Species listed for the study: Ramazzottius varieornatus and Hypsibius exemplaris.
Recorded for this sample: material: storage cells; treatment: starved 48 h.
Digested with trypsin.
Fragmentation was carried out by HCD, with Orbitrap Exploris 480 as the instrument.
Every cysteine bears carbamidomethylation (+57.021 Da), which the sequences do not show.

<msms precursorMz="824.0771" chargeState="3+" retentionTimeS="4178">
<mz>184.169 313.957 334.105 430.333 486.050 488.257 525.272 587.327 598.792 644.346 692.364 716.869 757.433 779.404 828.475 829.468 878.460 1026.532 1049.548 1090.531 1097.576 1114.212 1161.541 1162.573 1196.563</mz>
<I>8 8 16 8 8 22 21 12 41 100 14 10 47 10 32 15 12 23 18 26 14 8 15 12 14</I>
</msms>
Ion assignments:
y4 488.257
y5 +V 587.327
y6 +G 644.346
y7 +I 757.433
y8 +A 828.475
y10 +DM[+15.9949] 1090.531
b6 692.364
b7 +S 779.404
b8 +V 878.460
b10 +GN 1049.548
b10(2+) 525.272
b11 +M[+15.9949] 1196.563
b11(2+) 598.792
y10-64 1026.532
y11-64 1097.576
int. ADM[+15.9949] 334.105
Leading candidate: AIIEHQSVGNM[+15.9949]LADM[+15.9949]AIGVQNAR, probability 99%
Modified residues: oxidation on M11 and oxidation on M15
Calculated monoisotopic mass: 2469.2104 Da
Protein: Medium-chain specific acyl-CoA dehydrogenase, mitochondrial (RvY_09008-1, A0A1D1V7U5)
Position in protein: 320-342
Protein's organism: Ramazzottius varieornatus
Order taken from the database: A1-Q6, G9-N10, L12-A13, D14-M15, Q20-R23